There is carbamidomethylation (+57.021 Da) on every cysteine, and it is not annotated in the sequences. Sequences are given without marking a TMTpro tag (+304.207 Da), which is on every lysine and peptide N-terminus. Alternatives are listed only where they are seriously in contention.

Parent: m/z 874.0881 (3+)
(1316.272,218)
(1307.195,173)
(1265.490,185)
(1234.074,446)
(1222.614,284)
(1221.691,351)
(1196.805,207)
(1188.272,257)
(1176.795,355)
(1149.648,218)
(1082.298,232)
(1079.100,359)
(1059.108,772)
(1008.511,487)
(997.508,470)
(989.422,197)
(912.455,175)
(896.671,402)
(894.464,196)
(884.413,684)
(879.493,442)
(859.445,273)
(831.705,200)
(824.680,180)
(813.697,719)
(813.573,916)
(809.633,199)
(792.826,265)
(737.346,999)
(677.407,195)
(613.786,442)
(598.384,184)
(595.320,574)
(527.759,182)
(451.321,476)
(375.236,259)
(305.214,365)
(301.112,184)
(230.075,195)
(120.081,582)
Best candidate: DAMDFINDATDVNDALGYVTR (confidence 0.90)
Chemical formula: C106[13C]7H175N27[15N]2O40S
Precursor mass error: -0.9 ppm
Bonds covered: 8 of 20
Protein's organism: Homo sapiens
Neutral mass: 2619.242 Da
Termini: one end was not made by the enzyme
Residues whose order the peaks leave open: D1-D4, N7-T10, D11-V12, D14-L16, G17-Y18, V19-R21
Peak identities: 375.236 y3; 595.320 y5; 894.464 y8; 1008.511 y9; 1222.614 y11; 737.346 b4; 884.413 b5; 997.508 b6; 301.112 internal NDA; 120.081 F immonium; 305.214 whole tag

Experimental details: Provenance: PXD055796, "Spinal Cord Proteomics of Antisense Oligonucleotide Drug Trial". Material from Homo sapiens was analysed. Sample details: run type: fraction series; material: spinal cord tissue; extract: high-pH reversed-phase peptide fraction; fraction: 60. Digest: trypsin. Which instrument and fragmentation? Orbitrap Astral and HCD.